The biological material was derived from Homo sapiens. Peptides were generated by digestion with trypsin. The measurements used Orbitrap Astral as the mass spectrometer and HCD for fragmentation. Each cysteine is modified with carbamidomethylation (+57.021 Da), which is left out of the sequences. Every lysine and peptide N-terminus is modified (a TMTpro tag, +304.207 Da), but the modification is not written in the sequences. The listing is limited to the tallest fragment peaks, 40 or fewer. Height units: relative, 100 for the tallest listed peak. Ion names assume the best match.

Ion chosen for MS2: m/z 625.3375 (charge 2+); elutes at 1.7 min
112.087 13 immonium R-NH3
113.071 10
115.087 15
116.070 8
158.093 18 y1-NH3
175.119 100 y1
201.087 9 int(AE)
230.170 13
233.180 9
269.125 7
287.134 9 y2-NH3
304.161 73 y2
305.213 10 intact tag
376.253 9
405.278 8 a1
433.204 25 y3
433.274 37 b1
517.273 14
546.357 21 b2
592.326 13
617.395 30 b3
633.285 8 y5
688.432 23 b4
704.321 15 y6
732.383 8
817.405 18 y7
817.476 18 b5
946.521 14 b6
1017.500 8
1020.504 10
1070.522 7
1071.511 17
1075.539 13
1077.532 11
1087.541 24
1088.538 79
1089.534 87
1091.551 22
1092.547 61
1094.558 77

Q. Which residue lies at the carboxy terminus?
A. Arginine (R)

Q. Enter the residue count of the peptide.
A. Residues: 8.

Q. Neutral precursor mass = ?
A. By the relation M = (m/z − 1.00728) × 2, M is 1248.660 Da.

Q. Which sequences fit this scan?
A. QLAAEEER
Chance of being right: 99%

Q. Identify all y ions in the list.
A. y1, y2, y3, y5, y6 and y7.

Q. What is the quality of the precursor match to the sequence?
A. Error in ppm: -2.4 (calculated m/z 625.3390).

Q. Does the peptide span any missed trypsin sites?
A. Missed cleavages: none.